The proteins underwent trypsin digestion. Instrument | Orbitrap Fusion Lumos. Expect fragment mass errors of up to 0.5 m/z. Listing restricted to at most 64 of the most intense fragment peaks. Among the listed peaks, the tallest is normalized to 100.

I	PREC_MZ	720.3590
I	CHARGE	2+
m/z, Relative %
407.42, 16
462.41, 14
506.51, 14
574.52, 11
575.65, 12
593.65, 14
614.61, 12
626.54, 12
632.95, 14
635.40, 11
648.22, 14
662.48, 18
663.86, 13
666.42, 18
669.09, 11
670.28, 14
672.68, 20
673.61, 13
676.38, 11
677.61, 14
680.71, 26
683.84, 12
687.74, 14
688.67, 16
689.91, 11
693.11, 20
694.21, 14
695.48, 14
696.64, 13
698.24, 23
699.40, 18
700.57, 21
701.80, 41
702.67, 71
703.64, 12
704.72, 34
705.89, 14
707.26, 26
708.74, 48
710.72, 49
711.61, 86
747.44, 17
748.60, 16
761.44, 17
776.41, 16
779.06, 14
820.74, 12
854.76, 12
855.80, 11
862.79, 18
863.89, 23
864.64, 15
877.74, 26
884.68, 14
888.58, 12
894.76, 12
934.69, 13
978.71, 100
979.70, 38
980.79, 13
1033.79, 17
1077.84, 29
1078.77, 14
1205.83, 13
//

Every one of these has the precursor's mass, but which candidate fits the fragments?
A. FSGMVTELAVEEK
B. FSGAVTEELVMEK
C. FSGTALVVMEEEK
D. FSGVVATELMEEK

The peptide is FSGAVTEELVMEK (B).

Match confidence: almost certain
Fragment ions: 407.42 [y3+], 462.41 [b5+], 506.51 [y4+], 711.61 [precursor-H2O++], 877.74 [y7+], 934.69 [b9+], 978.71 [y8+], 979.70 [y8+ iso1], 1033.79 [b10+], 1077.84 [y9+], 1078.77 [y9+ iso1], 1205.83 [y11+]